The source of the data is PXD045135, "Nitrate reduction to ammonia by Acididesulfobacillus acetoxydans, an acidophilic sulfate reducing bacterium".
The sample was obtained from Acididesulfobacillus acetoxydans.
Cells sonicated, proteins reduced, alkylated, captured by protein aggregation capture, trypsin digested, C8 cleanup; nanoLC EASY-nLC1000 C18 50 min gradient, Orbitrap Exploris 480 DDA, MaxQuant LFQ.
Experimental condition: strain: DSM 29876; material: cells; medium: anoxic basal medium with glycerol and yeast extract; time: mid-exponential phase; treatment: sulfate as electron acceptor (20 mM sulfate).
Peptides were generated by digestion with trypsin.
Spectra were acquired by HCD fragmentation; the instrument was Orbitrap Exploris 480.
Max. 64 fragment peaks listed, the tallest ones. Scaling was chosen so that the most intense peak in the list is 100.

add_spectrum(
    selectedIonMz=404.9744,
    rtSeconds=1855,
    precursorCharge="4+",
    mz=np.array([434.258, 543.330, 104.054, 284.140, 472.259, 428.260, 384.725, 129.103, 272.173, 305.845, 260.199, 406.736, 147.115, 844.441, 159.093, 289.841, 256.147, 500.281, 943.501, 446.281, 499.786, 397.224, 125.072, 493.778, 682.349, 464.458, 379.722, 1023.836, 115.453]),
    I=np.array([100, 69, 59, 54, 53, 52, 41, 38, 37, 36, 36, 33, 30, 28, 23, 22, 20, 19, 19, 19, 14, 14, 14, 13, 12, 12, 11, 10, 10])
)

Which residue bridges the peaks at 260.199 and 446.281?
Measured gap 186.082 versus residue mass 186.079: a match to tryptophan (W).

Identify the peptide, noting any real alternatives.
VGKELREMMPWLK
Estimated confidence: 0.99
Close rivals: none

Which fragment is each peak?
y4 543.330 | M immonium 104.054 | internal-PW 284.140 | b8++ 472.259 | a2 129.103 | y4++ 272.173 | y2 260.199 | b7++ 406.736 | y1 147.115 | W immonium 159.093 | internal-PW-CO 256.147 | b8 943.501 | y3 446.281 | internal-PWL 397.224